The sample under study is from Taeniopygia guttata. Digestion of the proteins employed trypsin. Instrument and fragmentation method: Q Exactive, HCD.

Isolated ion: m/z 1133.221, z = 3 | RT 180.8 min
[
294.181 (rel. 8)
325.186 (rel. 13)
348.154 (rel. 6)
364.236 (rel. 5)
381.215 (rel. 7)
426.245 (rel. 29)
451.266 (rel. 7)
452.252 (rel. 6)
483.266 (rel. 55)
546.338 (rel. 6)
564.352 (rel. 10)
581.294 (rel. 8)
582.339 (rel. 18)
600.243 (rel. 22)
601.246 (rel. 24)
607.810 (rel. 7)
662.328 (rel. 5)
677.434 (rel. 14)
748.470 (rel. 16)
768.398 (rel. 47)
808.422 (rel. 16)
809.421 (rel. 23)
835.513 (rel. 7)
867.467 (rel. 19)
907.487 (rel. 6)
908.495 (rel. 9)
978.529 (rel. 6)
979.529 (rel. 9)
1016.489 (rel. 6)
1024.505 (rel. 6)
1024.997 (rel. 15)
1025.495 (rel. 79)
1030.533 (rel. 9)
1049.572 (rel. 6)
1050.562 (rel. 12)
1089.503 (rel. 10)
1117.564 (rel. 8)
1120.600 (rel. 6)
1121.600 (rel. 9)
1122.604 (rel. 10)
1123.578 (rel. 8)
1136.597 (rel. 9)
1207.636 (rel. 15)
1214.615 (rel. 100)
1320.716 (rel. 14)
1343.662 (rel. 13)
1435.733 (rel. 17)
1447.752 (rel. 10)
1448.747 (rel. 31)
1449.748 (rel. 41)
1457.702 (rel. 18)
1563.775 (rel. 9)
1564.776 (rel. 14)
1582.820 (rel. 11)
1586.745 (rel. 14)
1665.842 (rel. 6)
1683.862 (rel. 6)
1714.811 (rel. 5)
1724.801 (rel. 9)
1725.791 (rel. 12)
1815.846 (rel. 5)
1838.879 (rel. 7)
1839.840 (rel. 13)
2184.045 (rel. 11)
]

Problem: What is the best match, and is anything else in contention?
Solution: ILHSLLASGEDALDFTQENEPSYVGEVGPPGR
Confidence: 0.99

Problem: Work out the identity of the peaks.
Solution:
y12 1214.615
y5 483.266
y8 768.398
y4 426.245
y9 867.467
y14 1457.702
y6 582.339
b14 1435.733
b7 748.470
b12 1207.636
b13 1320.716
y15 1586.745
b6 677.434
y13 1343.662
b15 1582.820
b20 2184.045
b5 564.352
y10 1030.533
b11 1136.597
y11 1117.564
b8 835.513
b4 451.266
y12++ 607.810
int(PSY) 348.154
b5-H2O 546.338
b16-H2O 1665.842
b16 1683.862
b3 364.236
y16 1714.811
y17 1815.846

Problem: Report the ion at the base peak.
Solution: m/z 1214.615 is labelled y12, which refers to the last 12 residues (PSYVGEVGPPGR), charge 1+.

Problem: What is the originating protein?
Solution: Nuclear pore complex protein Nup93 (A0A674GB52), residues 222 to 253 (other genes whose proteins hold it: 4).

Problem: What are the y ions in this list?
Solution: y4, y5, y6, y8, y9, y10, y11, y12, y13, y14, y15, y16 and y17.

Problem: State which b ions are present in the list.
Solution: b3, b4, b5, b6, b7, b8, b11, b12, b13, b14, b15, b16 and b20.